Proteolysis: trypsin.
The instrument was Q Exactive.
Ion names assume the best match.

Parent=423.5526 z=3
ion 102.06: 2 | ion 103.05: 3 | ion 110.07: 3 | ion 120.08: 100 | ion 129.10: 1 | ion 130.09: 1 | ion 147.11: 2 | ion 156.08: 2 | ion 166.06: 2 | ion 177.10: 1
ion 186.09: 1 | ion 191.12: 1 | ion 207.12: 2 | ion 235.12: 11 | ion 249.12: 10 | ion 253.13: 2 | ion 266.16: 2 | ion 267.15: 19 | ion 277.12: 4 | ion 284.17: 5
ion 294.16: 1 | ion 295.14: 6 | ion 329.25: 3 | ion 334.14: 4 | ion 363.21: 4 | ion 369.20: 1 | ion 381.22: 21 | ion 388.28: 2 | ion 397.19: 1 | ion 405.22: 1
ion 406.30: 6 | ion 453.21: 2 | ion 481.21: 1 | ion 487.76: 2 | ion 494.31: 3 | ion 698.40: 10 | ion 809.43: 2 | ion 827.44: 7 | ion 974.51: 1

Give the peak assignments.
147.11 [y1+ +K] | 284.17 [y2+ +H] | 381.22 [y3+ +P] | 191.12 [y3++] | 494.31 [y4+ +L] | 698.40 [y6+ +GF] | 827.44 [y7+ +E] | 974.51 [y8+ +F] | 487.76 [y8++] | 295.14 [b2+ +FF] | 129.10 [y1-H2O+] | 130.09 [y1-NH3+] | 266.16 [y2-H2O+] | 363.21 [y3-H2O+] | 809.43 [y7-H2O+] | 405.22 [y7-H2O++] | 267.15 [a2+] | 207.12 [internal-PH-CO] | 235.12 [internal-PH] | 249.12 [internal-FE-CO] | 277.12 [internal-FE] | 334.14 [internal-FEG] | 481.21 [internal-FFEG] | 102.06 [immonium E] | 110.07 [immonium H] | 120.08 [immonium F]

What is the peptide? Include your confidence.
FFFEGFLPHK
Match confidence: high, 99%
Close rivals: none found

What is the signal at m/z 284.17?
The peak at m/z 284.17 is the ion y2+, which here means the last 2 residues (HK), charge 1+.

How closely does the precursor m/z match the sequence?
Theory gives m/z 423.5536; the error is then -2.4 ppm.